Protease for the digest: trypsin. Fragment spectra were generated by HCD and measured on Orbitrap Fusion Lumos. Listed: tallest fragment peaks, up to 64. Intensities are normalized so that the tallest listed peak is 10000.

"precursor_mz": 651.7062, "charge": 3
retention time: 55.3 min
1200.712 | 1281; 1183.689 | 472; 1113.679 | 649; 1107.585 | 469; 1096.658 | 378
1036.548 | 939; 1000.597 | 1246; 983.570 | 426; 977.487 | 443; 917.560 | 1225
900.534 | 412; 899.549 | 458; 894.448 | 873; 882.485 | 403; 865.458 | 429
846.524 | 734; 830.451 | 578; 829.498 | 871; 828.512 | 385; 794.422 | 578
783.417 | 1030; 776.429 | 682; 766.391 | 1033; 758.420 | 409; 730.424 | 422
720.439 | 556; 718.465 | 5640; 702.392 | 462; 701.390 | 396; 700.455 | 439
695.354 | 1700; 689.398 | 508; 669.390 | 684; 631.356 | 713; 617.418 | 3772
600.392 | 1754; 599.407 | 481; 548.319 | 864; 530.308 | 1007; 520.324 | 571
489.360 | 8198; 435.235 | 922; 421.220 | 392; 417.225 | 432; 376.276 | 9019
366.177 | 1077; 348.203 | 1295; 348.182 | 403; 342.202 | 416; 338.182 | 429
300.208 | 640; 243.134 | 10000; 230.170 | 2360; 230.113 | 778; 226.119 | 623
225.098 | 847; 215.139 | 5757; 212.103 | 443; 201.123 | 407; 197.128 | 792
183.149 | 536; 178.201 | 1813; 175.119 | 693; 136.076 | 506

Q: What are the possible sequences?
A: IEVPLHSLM(+15.99)AQTQLK(+229.16) (high)

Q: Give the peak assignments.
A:
  243.134 b2
  376.276 y1
  489.360 y2
  215.139 a2
  718.465 y4
  617.418 y3
  230.170 intact tag
  600.392 y3-NH3
  695.354 PLHSLM(+15.99) internal
  348.203 PLH internal
  1200.712 y9-CH4SO
  1000.597 y7-CH4SO
  917.560 y6
  1036.548 b9
  435.235 PLHS internal
  829.498 y5-NH3
  548.319 PLHSL internal
  225.098 HS internal
  197.128 VP internal
  230.113 QT internal
  846.524 y5
  669.390 y10-CH4SO 2+
  776.429 b7
  1113.679 y8-CH4SO
  689.398 b6
  599.407 y3-H2O
  1107.585 b10
  899.549 y6-H2O
  212.103 QT-H2O internal
  700.455 y4-H2O
  338.182 LHS internal
  342.202 b3
  900.534 y6-NH3
  758.420 b7-H2O
  201.123 SL internal
  701.390 y10 2+
  828.512 y5-H2O

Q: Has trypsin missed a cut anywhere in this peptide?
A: The peptide contains none.

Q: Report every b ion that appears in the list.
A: b2, b3, b6, b7, b9 and b10.

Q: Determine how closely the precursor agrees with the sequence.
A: Against the calculated m/z of 651.7062, the error is 0.0 ppm.

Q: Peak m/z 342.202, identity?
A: What appears at m/z 342.202 is b3, namely the first 3 residues (IEV), charge 1+.